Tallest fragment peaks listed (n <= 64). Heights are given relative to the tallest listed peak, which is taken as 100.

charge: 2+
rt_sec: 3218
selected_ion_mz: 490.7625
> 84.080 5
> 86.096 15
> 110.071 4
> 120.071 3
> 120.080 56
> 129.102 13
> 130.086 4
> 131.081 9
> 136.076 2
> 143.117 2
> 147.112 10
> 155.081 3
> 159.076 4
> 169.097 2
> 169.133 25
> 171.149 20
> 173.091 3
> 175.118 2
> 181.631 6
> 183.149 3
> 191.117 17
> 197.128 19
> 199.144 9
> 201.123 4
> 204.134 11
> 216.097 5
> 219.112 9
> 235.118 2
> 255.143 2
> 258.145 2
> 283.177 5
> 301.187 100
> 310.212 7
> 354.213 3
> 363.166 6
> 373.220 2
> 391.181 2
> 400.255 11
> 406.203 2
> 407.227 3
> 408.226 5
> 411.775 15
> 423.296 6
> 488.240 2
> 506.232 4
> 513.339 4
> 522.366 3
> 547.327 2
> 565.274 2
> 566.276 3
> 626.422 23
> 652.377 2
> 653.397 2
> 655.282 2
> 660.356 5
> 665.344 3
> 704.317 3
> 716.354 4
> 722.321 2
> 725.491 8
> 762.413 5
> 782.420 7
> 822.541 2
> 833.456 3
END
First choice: FATNFVPGK, 99%
Elemental formula: C47H69N11O12; Precursor mass error: -2.3 ppm; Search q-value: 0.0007; Termini: one end was not made by the enzyme; Order taken from the database: T3-N4
Marked peaks: 147.112 (y1+ +K); 204.134 (y2+ +G); 301.187 (y3+ +P); 400.255 (y4+ +V); 547.327 (y5+ +F); 762.413 (y7+ +TN); 833.456 (y8+ +A); 219.112 (b2+ +FA); 129.102 (y1-H2O+); 130.086 (y1-NH3+); 283.177 (y3-H2O+); 408.226 (y8-H2O++); 191.117 (a2+); 155.081 (PG internal); 169.133 (VP-CO internal); 173.091 (AT internal); 197.128 (VP internal); 216.097 (TN internal); 363.166 (TNF internal); 84.080 (imm(K-NH3)); 120.080 (imm(F))

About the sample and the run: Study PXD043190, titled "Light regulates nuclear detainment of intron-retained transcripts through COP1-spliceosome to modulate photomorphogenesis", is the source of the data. The sample material stems from Arabidopsis thaliana. The sample: genotype: DCS2 overexpression (YFP tag); treatment: immunoprecipitation bait DCS2 (YFP tag). Proteins were cut into peptides with trypsin. Mass spectrometer Orbitrap Fusion, fragmentation HCD.